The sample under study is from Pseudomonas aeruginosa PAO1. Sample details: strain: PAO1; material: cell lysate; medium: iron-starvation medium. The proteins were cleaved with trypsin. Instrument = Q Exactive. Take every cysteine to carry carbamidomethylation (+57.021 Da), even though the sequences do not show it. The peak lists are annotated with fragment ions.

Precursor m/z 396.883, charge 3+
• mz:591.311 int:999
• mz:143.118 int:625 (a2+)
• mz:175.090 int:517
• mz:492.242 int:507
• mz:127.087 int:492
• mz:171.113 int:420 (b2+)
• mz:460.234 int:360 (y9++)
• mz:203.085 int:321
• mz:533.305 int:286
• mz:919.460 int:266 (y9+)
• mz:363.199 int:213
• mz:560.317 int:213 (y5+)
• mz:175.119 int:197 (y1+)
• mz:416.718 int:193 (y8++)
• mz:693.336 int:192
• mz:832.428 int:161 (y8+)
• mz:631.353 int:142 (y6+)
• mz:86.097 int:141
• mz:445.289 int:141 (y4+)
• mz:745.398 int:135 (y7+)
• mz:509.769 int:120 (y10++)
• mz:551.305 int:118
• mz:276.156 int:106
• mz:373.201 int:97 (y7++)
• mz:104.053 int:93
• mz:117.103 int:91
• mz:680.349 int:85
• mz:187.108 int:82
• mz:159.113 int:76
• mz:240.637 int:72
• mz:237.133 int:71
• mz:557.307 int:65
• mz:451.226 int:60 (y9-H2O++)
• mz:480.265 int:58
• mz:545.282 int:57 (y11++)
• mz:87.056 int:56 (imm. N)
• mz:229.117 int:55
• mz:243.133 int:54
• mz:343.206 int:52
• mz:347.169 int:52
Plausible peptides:
#1 VAVSSNADAAKR [99%]
Elemental formula: C48H85N17O18
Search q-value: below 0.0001
Species: Pseudomonas aeruginosa
Precursor neutral mass: 1187.627 Da